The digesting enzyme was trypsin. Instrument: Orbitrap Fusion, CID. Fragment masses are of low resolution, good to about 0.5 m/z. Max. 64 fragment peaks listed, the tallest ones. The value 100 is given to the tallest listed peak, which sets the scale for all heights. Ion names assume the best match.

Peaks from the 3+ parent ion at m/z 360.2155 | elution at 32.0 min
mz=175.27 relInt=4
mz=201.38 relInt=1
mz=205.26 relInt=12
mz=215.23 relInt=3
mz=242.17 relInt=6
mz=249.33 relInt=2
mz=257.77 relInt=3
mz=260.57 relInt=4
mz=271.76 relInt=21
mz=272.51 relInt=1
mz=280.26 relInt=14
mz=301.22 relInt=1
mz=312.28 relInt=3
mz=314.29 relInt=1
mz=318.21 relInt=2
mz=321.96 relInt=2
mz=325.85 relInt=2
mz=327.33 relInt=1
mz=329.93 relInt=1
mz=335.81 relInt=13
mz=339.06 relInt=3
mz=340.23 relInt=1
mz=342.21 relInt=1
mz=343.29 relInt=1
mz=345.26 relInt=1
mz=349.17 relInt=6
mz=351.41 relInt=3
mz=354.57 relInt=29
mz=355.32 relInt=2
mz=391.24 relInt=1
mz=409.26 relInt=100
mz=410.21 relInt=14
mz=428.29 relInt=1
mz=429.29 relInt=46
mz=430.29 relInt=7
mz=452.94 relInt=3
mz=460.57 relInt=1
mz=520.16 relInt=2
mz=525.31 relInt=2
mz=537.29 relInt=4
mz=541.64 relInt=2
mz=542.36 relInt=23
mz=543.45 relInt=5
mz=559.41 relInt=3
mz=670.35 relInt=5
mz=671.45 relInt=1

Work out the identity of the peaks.
175.27 y1, 312.28 y2, 409.26 y3, 205.26 y3(2+), 537.29 y4, 429.29 b2, 542.36 b3, 271.76 b3(2+), 670.35 b4, 335.81 b4(2+), 452.94 b6(2+), 525.31 b3-NH3, 354.57 prec-H2O(3+), 410.21 y3 M+1, 430.29 b2 M+1, 543.45 b3 M+1, 671.45 b4 M+1

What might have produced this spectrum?
(tmt)-AQLQPHR
Reliability: very strong

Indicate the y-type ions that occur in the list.
y1, y2, y3 and y4.